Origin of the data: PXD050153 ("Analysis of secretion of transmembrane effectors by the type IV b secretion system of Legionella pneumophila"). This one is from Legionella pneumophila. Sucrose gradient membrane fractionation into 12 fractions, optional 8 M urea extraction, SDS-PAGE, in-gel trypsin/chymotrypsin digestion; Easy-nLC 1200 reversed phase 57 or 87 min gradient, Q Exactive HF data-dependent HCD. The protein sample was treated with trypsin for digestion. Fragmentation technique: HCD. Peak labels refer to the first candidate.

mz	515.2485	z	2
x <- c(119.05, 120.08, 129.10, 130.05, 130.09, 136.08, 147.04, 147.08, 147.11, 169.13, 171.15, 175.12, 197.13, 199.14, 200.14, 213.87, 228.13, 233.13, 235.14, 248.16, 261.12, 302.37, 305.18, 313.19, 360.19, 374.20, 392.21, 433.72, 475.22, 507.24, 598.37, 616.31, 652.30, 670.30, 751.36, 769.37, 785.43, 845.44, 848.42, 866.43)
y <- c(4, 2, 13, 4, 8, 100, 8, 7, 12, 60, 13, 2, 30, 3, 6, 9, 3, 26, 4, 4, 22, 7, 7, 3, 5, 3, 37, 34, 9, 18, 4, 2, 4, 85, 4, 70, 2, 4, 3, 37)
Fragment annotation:
  147.11 y(1)
  248.16 y(2)
  305.18 y(3)
  392.21 y(4)
  507.24 y(5)
  670.30 y(6)
  769.37 y(7)
  866.43 y(8)
  433.72 y(8)++
  261.12 b(2)
  360.19 b(3)
  129.10 y(1)-H2O
  130.09 y(1)-NH3
  374.20 y(4)-H2O
  652.30 y(6)-H2O
  751.36 y(7)-H2O
  848.42 y(8)-H2O
  233.13 a(2)
  169.13 PV-CO internal
  197.13 PV internal
  475.22 PVYD internal
  136.08 imm(Y)
Likeliest peptide: YPVYDSGTK
Reliability: 99%
PTMs: none; Chemical formula: C47H68N10O16; Mass error: +0.9 ppm; Share of listed intensity explained: 87%; Backbone bonds with an ion: 8 of 8; Order not fixed by the main ion series: none